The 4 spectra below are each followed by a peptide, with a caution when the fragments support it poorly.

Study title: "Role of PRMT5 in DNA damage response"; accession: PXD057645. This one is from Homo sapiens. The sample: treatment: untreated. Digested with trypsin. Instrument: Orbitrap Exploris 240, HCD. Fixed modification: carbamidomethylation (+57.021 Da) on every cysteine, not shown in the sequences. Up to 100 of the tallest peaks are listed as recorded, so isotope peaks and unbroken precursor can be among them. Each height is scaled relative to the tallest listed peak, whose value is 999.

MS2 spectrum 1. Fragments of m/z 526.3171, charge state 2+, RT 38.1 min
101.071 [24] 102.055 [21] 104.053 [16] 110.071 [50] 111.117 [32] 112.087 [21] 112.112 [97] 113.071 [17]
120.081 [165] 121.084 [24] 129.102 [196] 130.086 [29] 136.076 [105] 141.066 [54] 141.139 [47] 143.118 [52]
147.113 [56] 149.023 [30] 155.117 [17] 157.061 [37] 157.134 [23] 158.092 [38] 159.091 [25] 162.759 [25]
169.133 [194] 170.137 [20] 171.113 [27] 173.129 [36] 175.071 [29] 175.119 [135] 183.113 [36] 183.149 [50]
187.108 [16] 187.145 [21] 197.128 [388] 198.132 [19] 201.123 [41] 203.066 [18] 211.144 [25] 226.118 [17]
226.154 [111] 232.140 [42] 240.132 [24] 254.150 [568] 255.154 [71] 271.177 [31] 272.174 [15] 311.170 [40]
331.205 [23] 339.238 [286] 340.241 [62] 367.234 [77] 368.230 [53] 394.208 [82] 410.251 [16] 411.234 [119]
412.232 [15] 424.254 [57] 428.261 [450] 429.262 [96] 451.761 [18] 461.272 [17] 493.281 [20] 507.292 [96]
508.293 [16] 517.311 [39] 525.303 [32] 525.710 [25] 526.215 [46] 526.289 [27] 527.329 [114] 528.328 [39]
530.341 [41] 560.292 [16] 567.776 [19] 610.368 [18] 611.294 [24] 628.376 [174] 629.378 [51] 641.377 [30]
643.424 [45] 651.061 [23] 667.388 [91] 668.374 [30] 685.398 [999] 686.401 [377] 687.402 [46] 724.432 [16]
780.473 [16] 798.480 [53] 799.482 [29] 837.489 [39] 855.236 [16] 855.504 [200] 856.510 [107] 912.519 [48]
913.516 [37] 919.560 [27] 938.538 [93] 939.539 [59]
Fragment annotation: -
Peptide call: no reliable match

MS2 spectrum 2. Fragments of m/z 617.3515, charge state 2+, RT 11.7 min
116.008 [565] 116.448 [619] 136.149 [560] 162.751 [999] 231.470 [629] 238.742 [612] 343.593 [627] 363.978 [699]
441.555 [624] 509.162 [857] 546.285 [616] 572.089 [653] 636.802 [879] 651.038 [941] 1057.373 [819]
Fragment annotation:
m/z 546.285: b(5)
Peptide call: MPFGIRMLLR
Assignment confidence: uncertain, 40%
Close rivals: anything else, uncertain, 60%

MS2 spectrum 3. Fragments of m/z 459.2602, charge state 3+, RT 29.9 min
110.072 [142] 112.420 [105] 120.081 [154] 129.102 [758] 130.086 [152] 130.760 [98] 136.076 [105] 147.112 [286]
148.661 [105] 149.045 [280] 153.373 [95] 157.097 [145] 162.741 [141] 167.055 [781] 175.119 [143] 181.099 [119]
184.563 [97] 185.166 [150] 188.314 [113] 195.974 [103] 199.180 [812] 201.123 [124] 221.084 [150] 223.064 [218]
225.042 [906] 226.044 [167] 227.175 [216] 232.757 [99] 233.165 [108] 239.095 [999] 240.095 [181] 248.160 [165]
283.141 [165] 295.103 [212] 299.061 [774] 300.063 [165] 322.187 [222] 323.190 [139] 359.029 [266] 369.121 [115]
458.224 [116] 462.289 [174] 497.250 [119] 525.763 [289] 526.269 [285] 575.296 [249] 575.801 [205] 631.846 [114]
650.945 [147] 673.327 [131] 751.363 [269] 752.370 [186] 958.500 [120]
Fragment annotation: -
Peptide call: none found

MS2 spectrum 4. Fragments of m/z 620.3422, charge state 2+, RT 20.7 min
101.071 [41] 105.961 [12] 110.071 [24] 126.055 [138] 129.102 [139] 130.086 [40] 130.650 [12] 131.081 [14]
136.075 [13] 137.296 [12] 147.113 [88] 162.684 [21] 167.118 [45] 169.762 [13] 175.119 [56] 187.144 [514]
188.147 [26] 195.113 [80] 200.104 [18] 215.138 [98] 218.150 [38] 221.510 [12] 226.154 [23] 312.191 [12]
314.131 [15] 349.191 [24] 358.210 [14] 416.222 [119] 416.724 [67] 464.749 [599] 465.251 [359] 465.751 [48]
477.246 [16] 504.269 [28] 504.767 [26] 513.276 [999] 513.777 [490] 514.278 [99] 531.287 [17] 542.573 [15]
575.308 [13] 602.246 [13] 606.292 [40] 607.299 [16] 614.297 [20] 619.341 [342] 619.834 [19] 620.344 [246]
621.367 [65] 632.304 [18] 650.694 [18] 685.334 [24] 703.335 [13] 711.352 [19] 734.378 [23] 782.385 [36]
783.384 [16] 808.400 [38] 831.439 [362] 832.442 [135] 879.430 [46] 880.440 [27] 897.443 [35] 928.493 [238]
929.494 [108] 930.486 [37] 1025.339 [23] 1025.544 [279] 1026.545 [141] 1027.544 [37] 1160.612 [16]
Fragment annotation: -
Peptide call: not identified